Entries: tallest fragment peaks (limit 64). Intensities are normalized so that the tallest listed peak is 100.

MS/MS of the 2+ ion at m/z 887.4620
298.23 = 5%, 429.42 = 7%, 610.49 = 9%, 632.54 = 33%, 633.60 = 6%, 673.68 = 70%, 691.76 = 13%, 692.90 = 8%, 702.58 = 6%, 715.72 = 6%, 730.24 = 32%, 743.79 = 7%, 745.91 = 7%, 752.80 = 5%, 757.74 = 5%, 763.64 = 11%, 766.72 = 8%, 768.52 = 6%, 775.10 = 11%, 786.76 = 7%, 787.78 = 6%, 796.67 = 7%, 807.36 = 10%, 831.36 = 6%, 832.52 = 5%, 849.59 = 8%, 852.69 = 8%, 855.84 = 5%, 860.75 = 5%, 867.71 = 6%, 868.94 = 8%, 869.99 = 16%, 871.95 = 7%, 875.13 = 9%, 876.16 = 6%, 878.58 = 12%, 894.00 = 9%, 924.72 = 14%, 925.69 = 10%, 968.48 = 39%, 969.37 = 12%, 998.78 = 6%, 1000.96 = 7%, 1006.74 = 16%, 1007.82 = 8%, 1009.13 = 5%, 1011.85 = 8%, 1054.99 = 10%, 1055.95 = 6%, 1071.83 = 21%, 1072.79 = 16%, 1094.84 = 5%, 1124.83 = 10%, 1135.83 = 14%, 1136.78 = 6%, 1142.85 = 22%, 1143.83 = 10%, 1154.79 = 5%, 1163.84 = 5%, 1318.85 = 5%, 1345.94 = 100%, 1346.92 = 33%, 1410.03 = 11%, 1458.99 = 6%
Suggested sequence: TTILPLEQDMPGIM[Oxidation]AK
Reliability: 98%
Formula: C77H132N18O25S2
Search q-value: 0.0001
Measured neutral mass: 1772.909 Da
Fragment matches: 632.54 (y6), 763.64 (y7), 1006.74 (y9), 1135.83 (y10), 1345.94 (y12), 673.68 (y12 2+), 1458.99 (y13), 730.24 (y13 2+), 786.76 (y14 2+), 429.42 (b4), 1011.85 (b9), 1142.85 (b10), 1410.03 (b13), 860.75 (y8-H2O), 1124.83 (b10-H2O), 633.60 (y6 isotope), 1007.82 (y9 isotope), 1136.78 (y10 isotope), 1143.83 (b10 isotope), 1346.92 (y12 isotope)

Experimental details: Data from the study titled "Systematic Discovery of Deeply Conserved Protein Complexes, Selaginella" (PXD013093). The biological source of the sample is Selaginella moellendorffii. Digestion: trypsin. Mass spectrometer used: Orbitrap Fusion Lumos. The fragment scans are low resolution (about ±0.5 m/z).